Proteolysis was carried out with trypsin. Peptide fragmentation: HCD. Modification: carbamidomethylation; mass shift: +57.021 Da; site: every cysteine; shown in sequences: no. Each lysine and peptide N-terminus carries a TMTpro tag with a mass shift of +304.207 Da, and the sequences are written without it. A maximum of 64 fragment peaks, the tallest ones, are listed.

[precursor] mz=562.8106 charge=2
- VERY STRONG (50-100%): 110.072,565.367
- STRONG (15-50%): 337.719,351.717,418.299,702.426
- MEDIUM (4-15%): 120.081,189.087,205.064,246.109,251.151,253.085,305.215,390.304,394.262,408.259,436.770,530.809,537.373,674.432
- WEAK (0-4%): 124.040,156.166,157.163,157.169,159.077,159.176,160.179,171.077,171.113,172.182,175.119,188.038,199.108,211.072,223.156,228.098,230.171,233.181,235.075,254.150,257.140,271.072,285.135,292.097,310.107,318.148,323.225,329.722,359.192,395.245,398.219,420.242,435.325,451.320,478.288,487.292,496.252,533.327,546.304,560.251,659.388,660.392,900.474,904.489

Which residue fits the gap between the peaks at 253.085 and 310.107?
Difference 57.022, in line with glycine (G) (residue mass 57.021).

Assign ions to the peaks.
* 110.072 = imm H
* 565.367 = b2
* 418.299 = b1
* 702.426 = b3
* 674.432 = a3
* 436.770 = b5 2+
* 537.373 = a2
* 390.304 = a1
* 305.215 = whole tag
* 120.081 = imm F
* 251.151 = int. HL
* 205.064 = int. GM[Oxidation]
* 408.259 = b4 2+
* 253.085 = y2
* 189.087 = y2-CH4SO
* 530.809 = prec-CH4SO 2+
* 246.109 = y3-CH4SO
* 285.135 = int. FH
* 496.252 = y5-CH4SO
* 171.113 = int. LG
* 398.219 = int. FHL
* 292.097 = y3-H2O
* 223.156 = int. HL-CO
* 359.192 = y4-CH4SO
* 257.140 = int. FH-CO
* 310.107 = y3
* 235.075 = y2-H2O
* 560.251 = y5
* 318.148 = int. LGM[Oxidation]

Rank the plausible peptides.
LFHLGM[Oxidation]S
Match confidence: secure

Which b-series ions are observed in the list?
b1, b2, b3, b4 and b5.